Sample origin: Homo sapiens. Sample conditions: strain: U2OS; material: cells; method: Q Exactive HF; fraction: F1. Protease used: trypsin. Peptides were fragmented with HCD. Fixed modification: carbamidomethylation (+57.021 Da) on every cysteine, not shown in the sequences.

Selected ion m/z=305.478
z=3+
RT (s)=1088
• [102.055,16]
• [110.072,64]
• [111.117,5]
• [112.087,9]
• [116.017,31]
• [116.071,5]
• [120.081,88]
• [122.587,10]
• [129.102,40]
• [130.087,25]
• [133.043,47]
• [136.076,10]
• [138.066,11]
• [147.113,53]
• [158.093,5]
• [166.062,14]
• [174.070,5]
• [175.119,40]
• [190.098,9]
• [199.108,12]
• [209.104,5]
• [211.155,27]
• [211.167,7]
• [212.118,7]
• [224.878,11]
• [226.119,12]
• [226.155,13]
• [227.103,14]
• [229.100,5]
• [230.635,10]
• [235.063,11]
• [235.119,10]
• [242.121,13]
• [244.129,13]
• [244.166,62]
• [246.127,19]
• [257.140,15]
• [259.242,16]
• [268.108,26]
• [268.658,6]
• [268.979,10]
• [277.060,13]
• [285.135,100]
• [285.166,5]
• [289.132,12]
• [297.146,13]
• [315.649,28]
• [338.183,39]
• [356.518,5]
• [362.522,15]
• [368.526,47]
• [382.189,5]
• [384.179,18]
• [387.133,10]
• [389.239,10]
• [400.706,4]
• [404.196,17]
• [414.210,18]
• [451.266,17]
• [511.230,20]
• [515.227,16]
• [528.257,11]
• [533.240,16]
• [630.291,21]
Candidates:
#1 FHPECPK | confident, 99%
PTMs: only the fixed ones | Formula: C41H59N11O11S | Calculated mass: 913.4116 Da | Explained intensity: 57% | Backbone bonds with an ion: 6 of 6 | Protein: U3 small nucleolar RNA-associated protein 6 homolog (UTP6, Q9NYH9) | Residues the ladder does not order: none
Explained peaks: 147.113 is y1+ +K, 244.166 is y2+ +P, 122.587 is y2++, 404.196 is y3+ +C, 533.240 is y4+ +E, 630.291 is y5+ +P, 315.649 is y5++, 384.179 is y6++ +H, 285.135 is b2+ +FH, 382.189 is b3+ +P, 511.230 is b4+ +E, 129.102 is y1-H2O+, 130.087 is y1-NH3+, 226.155 is y2-H2O+, 515.227 is y4-H2O+, 257.140 is a2+, 199.108 is internal PE-CO, 227.103 is internal PE, 235.119 is internal HP, 387.133 is internal PEC, 102.055 is immonium E, 110.072 is immonium H, 120.081 is immonium F, 133.043 is immonium C(cam)